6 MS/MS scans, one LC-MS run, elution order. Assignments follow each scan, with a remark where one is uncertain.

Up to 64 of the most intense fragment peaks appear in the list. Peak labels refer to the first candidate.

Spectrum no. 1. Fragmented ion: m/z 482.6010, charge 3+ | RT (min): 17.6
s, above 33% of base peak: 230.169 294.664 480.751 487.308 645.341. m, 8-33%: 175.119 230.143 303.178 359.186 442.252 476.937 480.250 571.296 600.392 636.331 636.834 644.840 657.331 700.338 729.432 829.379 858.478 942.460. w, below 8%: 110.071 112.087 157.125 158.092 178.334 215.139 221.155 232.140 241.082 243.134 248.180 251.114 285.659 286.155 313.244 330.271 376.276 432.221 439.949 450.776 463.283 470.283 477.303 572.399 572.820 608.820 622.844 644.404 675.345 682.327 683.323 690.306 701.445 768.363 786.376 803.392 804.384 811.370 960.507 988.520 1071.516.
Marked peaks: 112.087 is immonium R-17, 158.092 is y1-17, 175.119 is y1, 215.139 is internal-EL-28, 230.143 is y4(2+), 230.169 is cleaved tag, 232.140 is y2, 243.134 is internal-EL, 285.659 is y5-18(2+), 294.664 is y5(2+), 303.178 is y3, 330.271 is a1, 359.186 is y6(2+), 442.252 is y4-17, 470.283 is b2-17, 480.250 is y8(2+), 480.751 is y8(2+) isotope, 487.308 is b2, 571.296 is y5-17, 572.399 is a3, 600.392 is b3, 700.338 is y6-17, 729.432 is b4, 829.379 is y7-17, 858.478 is b5, 942.460 is y8-17, 1071.516 is y9-17
Putative IDs:
- [+229.1629]-KELEEERAGR | good
- K[+229.1629]ELEEERAGR | speculative
The site of the modification is ambiguous.
Elemental formula: C57[13C]4H105N18[15N]O21
Intensity explained: 65%
Precursor neutral mass: 1444.781 Da

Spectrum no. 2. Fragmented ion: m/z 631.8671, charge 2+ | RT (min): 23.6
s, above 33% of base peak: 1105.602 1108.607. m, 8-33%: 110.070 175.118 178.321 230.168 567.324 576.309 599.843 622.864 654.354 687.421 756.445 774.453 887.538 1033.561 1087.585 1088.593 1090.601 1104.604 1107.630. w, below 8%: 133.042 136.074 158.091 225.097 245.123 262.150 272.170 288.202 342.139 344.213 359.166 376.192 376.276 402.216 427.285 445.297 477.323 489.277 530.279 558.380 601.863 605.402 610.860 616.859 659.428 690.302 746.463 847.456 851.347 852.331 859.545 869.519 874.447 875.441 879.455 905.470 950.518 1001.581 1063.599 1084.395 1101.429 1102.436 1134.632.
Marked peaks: 158.091 is y1-17, 175.118 is y1, 230.168 is cleaved tag, 245.123 is y2-17, 262.150 is y2, 344.213 is b4(2+), 359.166 is y3-17, 376.192 is y3, 427.285 is b2-18, 445.297 is b2, 489.277 is y4, 558.380 is b3, 576.309 is y5, 622.864 is p-18(2+), 659.428 is a4, 687.421 is b4, 746.463 is a5, 756.445 is b5-18, 774.453 is b5, 859.545 is a6, 869.519 is b6-18, 887.538 is b6, 905.470 is y8, 1001.581 is b7
Putative IDs:
- [+229.1629]-KSLESINSR | fair
- K[+229.1629]SLESINSR | speculative
The site of the modification is ambiguous.
Precursor neutral mass: 1261.720 Da

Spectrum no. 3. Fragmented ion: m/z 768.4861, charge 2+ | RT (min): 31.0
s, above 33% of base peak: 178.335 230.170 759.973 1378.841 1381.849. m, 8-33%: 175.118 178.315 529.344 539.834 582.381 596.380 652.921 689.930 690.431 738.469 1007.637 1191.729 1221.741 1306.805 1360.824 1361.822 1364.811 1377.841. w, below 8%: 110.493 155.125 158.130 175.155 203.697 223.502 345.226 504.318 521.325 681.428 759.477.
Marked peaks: 175.118 is y1, 230.170 is cleaved tag, 345.226 is y3, 504.318 is b4(2+), 521.325 is b2, 529.344 is y5, 539.834 is b5(2+), 596.380 is b6(2+), 652.921 is b7(2+), 681.428 is b8(2+), 759.477 is p-18(2+), 759.973 is p-17(2+), 1007.637 is b4, 1191.729 is b6
Putative IDs:
- K[+229.1629]YK[+229.1629]EALLGR | tentative
- [+229.1629]-KYK[+229.1629]EALLGR | speculative
The site of the modification is ambiguous.
Precursor neutral mass: 1534.958 Da

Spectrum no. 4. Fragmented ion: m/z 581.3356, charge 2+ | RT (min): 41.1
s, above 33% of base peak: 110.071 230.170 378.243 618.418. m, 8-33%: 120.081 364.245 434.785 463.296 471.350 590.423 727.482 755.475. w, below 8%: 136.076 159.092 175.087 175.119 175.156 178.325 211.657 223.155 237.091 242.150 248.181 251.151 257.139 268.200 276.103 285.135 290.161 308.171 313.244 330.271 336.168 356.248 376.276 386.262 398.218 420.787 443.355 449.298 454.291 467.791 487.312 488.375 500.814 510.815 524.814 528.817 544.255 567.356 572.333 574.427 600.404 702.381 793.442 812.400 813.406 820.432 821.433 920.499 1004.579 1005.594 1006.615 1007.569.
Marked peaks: 110.071 is immonium H, 120.081 is immonium F, 223.155 is internal-HL-28, 230.170 is cleaved tag, 237.091 is y2, 251.151 is internal-HL, 257.139 is internal-FH-28, 276.103 is y3-18, 285.135 is internal-FH, 308.171 is internal-HLG, 330.271 is a1, 378.243 is b4(2+), 398.218 is internal-LFH, 434.785 is b5(2+), 443.355 is a2, 454.291 is b6-18(2+), 463.296 is b6(2+), 471.350 is b2, 528.817 is b7(2+), 544.255 is y5, 572.333 is p-18(2+), 590.423 is a3, 600.404 is b3-18, 618.418 is b3, 727.482 is a4, 755.475 is b4
Putative IDs:
- [+229.1629]-KLFHLGMS | speculative
- K[+229.1629]LFHLGMS | speculative
The site of the modification is ambiguous.
Precursor neutral mass: 1160.657 Da

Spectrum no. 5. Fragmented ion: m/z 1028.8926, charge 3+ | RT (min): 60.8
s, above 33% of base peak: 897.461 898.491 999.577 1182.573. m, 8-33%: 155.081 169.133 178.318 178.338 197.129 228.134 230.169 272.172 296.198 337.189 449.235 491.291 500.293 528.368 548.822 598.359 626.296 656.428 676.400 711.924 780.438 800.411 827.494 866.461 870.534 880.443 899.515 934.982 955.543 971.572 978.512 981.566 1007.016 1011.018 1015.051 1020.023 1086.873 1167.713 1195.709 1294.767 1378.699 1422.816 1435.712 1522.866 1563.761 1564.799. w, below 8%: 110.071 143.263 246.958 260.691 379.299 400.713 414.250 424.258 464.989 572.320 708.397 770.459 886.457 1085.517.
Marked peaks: 155.081 is internal-GP, 169.133 is internal-PV-28, 197.129 is internal-PV, 228.134 is internal-VQ, 230.169 is cleaved tag, 272.172 is y2, 296.198 is internal-PVV, 400.713 is y7(2+), 414.250 is b7(2+), 424.258 is internal-PVVGA, 449.235 is y8(2+), 491.291 is b9-18(2+), 500.293 is b9(2+), 528.368 is b3, 548.822 is b10(2+), 572.320 is y5, 598.359 is b11(2+), 626.296 is internal-PPMTQA, 656.428 is b4, 676.400 is b13(2+), 711.924 is b14(2+), 770.459 is b6, 800.411 is y7, 827.494 is b7, 880.443 is y8-17, 897.461 is y8, 981.566 is b9-18, 999.577 is b9, 1085.517 is y10, 1182.573 is y11, 1195.709 is b11, 1294.767 is b12, 1378.699 is y13, 1422.816 is b14, 1435.712 is y14, 1563.761 is y15
Putative IDs:
- K[+229.1629]AVQGGGATPVVGAVQGPVPGMPPMTQAPR | firm
Elemental formula: C132[13C]4H227N38[15N]O38S2
Intensity explained: 66%
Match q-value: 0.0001
Precursor neutral mass: 3083.656 Da

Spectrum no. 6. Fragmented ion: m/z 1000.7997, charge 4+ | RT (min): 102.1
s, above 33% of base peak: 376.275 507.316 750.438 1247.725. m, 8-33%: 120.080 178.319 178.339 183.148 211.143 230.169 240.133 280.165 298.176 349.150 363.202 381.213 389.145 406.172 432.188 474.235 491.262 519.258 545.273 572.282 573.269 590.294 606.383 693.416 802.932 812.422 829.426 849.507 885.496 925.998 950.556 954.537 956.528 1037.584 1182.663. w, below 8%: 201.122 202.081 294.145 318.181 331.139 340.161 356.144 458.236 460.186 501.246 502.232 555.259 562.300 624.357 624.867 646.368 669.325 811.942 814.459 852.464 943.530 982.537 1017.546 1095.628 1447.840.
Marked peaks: 120.080 is immonium F, 183.148 is internal-PL-28, 201.122 is internal-LS, 202.081 is b2, 211.143 is internal-PL, 230.169 is cleaved tag, 240.133 is internal-APA, 280.165 is internal-PLS-18, 298.176 is internal-PLS, 318.181 is internal-FGL, 331.139 is b3-18, 340.161 is internal-PNQ, 349.150 is b3, 376.275 is y1, 389.145 is b4-17, 406.172 is b4, 491.262 is a5, 501.246 is b5-18, 502.232 is b5-17, 507.316 is y2, 519.258 is b5, 562.300 is a6, 572.282 is b6-18, 573.269 is b6-17, 590.294 is b6, 606.383 is y3, 646.368 is internal-PLQVHA, 669.325 is internal-PNQTVE, 693.416 is y4, 750.438 is y5, 829.426 is b9, 849.507 is y6, 925.998 is b19-18(2+), 950.556 is y7, 1037.584 is y8, 1247.725 is y10, 1447.840 is y12
Putative IDs:
- NSFGLAPAAPLQVHAPLSPNQTVEISLPLSTVGSVMK[+229.1629] | good
Elemental formula: C177[13C]4H296N45[15N]O53S
Intensity explained: 75%
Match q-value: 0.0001
Precursor neutral mass: 3999.170 Da

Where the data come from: Source organism: Homo sapiens. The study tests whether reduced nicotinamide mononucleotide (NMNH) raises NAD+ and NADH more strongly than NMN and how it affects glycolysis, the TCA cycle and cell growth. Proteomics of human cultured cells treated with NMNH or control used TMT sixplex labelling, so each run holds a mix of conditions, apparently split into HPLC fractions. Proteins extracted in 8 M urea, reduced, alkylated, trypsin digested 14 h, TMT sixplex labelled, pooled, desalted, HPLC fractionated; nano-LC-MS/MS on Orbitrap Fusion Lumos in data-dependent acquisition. Experimental condition: material: cultured cells. The proteins underwent trypsin digestion. Acquisition: HCD on Orbitrap Fusion Lumos.